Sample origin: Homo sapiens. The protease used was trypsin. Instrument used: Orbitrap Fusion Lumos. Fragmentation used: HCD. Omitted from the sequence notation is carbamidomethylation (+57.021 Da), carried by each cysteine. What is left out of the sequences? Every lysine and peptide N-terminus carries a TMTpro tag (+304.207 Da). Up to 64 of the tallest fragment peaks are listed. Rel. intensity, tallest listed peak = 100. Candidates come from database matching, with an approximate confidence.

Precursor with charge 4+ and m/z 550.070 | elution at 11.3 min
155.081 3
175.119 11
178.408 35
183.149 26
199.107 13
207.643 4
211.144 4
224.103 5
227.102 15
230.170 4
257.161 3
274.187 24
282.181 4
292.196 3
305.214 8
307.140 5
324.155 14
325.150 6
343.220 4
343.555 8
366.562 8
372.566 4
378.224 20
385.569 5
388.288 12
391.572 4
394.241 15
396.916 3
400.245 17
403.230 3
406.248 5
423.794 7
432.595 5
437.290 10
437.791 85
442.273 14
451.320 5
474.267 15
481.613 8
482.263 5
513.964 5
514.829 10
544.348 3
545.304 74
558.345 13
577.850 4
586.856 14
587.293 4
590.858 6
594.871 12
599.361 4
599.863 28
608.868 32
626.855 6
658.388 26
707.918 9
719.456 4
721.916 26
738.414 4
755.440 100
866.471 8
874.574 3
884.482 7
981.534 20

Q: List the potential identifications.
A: HKPGSTPEPIAAEVR [secure, 99%]

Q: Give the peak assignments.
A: 155.081 int. PG; 175.119 y1; 183.149 int. PI-CO; 199.107 int. TP; 211.144 int. PI; 227.102 int. PE; 257.161 y2-NH3; 274.187 y2; 282.181 int. PIA; 292.196 b2(3+); 305.214 intact tag; 324.155 int. PEP; 343.555 b4(3+); 372.566 b5(3+); 378.224 y7(2+); 403.230 y3; 406.248 b6(3+); 437.791 b2(2+); 442.273 b1; 474.267 y4; 481.613 b8(3+); 482.263 y9-H2O(2+); 513.964 b9(3+); 514.829 b4(2+); 545.304 y5; 558.345 b5(2+); 599.863 b6-H2O(2+); 608.868 b6(2+); 658.388 y6; 721.916 b8(2+); 738.414 y7-NH3; 755.440 y7; 866.471 y8-H2O; 874.574 b2; 884.482 y8; 981.534 y9

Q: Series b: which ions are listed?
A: b1, b2, b4, b5, b6, b8 and b9.